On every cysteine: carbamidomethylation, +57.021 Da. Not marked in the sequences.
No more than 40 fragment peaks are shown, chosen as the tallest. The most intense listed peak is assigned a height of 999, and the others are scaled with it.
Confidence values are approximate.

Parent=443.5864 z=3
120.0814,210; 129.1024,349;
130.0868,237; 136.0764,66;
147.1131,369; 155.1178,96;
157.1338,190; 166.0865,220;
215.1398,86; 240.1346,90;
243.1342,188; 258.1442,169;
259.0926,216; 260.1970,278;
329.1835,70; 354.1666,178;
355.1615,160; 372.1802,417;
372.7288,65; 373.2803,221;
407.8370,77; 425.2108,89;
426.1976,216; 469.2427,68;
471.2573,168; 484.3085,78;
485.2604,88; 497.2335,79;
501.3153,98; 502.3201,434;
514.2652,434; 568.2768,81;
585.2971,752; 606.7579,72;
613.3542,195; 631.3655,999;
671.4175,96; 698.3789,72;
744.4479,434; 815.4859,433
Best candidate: KENAAALEELLK (99%)
PTMs: none
Mass error: +2.0 ppm
Share of listed intensity explained: 77%
Cleavages seen: 8 of 11
Protein match: Tumor necrosis factor receptor superfamily member 19L (RELT, Q969Z4)
Organism: Homo sapiens
Precursor neutral mass: 1327.737 Da
Order not shown by the fragments: K1-E2, N3-A5
Fragment ions:
y1-H2O	129.1024
y1-NH3	130.0868
y1	147.1131
internal LE-CO	215.1398
b2-H2O	240.1346
internal LE	243.1342
b2	258.1442
internal EE	259.0926
y2	260.1970
b3-NH3	355.1615
y6++	372.7288
y3	373.2803
b4-H2O	425.2108
b4-NH3	426.1976
y4-H2O	484.3085
internal LEEL	485.2604
b5-NH3	497.2335
y4	502.3201
b5	514.2652
b6-NH3	568.2768
b6	585.2971
y5-H2O	613.3542
y5	631.3655
b7	698.3789
y6	744.4479
y7	815.4859

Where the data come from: Biological source: Homo sapiens. Digestion: trypsin. How were the ions fragmented? By HCD.